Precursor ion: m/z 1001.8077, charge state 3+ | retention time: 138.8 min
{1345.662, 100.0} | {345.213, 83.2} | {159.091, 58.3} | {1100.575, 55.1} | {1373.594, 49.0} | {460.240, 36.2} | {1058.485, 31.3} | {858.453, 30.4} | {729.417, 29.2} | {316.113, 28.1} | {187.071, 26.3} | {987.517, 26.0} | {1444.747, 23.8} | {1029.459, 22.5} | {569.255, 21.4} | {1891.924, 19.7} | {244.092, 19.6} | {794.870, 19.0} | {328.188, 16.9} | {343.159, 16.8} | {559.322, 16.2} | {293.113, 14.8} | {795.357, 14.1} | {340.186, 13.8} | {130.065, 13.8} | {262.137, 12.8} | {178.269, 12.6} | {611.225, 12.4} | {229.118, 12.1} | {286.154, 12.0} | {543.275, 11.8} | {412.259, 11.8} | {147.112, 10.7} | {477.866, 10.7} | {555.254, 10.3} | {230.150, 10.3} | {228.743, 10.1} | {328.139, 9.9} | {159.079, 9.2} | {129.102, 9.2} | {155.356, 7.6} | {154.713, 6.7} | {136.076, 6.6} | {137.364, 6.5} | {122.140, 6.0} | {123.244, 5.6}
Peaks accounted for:
* 129.10 = y1-H2O
* 147.11 = y1
* 159.08 = a2
* 159.09 = immonium W
* 187.07 = b2
* 230.15 = y2-H2O
* 244.09 = internal NE
* 286.15 = internal WV
* 316.11 = b3
* 328.19 = y3-NH3
* 345.21 = y3
* 460.24 = y4
* 569.26 = b6
* 729.42 = y7
* 858.45 = y8
* 1029.46 = b11
* 1100.58 = y10
* 1345.66 = y12
* 1373.59 = b14
* 1444.75 = y13
Proposed sequence: N[Deamidated]AEPGVGFNAATNEWVNMLEEGIVDPTK
Certainty: secure
Molecular formula: C131H199N33O46S | Theoretical neutral mass: 3002.3968 Da | Precursor mass error: +1.5 ppm | Matched intensity: 66% | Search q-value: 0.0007 | Order not fixed by the main ion series: N1-A2, P4-V6, G7-A11, T12-E14, N17-M18, L19-E20, G22-V24, P26-T27

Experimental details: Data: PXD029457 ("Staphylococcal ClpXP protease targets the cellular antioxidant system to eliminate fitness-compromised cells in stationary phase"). The material is from Staphylococcus aureus. Proteolysis: trypsin. Instrument of acquisition: Orbitrap Fusion Lumos.